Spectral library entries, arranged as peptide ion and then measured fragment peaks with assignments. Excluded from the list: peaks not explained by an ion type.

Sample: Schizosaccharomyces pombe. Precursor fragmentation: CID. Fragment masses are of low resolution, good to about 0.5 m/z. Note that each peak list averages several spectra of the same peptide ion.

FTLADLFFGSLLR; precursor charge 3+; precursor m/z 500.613
249.1 50 b2+
288.3 204 y2+
337.8 409 y6-H2O++
346.8 616 y6++
401.3 117 y3+
420.2 155 y7++
469.3 43 b8-H2O++
545.2 999 y5+
546.3 186 y5+ 13C
617.3 97 y11-H2O++
626.6 151 y11++
661.4 495 b6+
662.3 98 b6+ 13C
692.4 518 y6+
693.6 76 y6+ 13C
808.3 756 b7+
809.2 279 b7+ 13C
955.5 95 b8+
Conf.: high